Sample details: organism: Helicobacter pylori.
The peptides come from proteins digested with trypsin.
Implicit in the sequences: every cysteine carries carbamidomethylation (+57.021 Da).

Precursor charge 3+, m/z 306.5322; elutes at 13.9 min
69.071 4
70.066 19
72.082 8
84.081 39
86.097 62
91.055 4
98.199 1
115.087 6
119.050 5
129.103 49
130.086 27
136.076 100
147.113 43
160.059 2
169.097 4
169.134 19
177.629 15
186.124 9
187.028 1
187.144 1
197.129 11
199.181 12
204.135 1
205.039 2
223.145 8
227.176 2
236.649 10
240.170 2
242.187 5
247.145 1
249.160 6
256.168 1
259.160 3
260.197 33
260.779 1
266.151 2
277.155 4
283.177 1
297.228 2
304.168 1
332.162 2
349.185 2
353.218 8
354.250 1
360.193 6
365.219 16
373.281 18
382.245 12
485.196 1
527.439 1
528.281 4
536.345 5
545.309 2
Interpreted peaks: {"70.066": "imm. P", "72.082": "imm. V", "84.081": "imm. K-NH3", "86.097": "imm. L/I", "129.103": "y1-H2O", "130.086": "y1-NH3", "136.076": "imm. Y", "147.113": "y1", "169.097": "b2-NH3", "169.134": "int PV-CO", "186.124": "b2", "187.144": "y3^2", "197.129": "int PV", "199.181": "int IL-CO", "227.176": "int IL", "242.187": "y2-H2O", "249.160": "int YI-CO", "260.197": "y2", "266.151": "b3-NH3", "277.155": "int YI", "283.177": "b3", "354.250": "a4", "360.193": "int PVY", "365.219": "b4-NH3", "373.281": "y3", "382.245": "b4", "528.281": "b5-NH3", "536.345": "y4", "545.309": "b5"}
Candidate peptides:
- GKPVYILK	0.99
Mods: none | Elemental formula: C45H76N10O10 | Explained intensity: 86% | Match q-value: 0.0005 | Stretches of unproven order: G1-K2